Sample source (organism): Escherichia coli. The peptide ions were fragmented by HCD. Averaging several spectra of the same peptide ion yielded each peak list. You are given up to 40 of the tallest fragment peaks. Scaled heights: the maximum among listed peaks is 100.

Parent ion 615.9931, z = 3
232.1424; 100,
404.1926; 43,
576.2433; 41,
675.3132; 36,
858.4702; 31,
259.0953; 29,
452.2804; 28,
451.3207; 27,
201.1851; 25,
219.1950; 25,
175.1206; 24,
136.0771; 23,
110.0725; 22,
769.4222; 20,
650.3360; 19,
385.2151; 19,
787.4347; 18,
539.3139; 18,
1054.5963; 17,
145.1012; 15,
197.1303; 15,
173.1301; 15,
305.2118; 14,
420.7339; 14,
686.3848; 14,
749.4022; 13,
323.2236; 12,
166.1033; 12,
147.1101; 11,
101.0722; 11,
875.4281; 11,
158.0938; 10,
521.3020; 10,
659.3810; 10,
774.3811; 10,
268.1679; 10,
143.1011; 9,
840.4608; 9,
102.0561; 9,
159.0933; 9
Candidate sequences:
1. (itraq8)-FSFTALTVVGDGN(deam)GR (99%)
PTMs: an iTRAQ 8-plex tag on the N-terminus and deamidation on N13 | Cleavages seen: 12 of 14 | Taxon: Escherichia coli | Order taken from the database: G10-D11, G12-N13
Ions assigned:
232.1424; 100 y2+,
404.1926; 43 y4+,
576.2433; 41 y6+,
675.3132; 36 y7+,
858.4702; 31 b5+,
259.0953; 29 ?,
452.2804; 28 b1+,
451.3207; 27 ?,
201.1851; 25 ?,
219.1950; 25 ?,
175.1206; 24 y1+,
136.0771; 23 ?,
110.0725; 22 ?,
769.4222; 20 b4-H2O+,
650.3360; 19 ?,
385.2151; 19 ?,
787.4347; 18 b4+,
539.3139; 18 b2+,
1054.5963; 17 b7-H2O+,
145.1012; 15 ?,
197.1303; 15 ?,
173.1301; 15 ?,
305.2118; 14 cleaved tag,
420.7339; 14 ?,
686.3848; 14 b3+,
749.4022; 13 ?,
323.2236; 12 ?,
166.1033; 12 ?,
147.1101; 11 ?,
101.0722; 11 ?,
875.4281; 11 y9+,
158.0938; 10 y1-NH3+,
521.3020; 10 b2-H2O+,
659.3810; 10 ?,
774.3811; 10 y8+,
268.1679; 10 ?,
143.1011; 9 ?,
840.4608; 9 b5-H2O+,
102.0561; 9 ?,
159.0933; 9 ?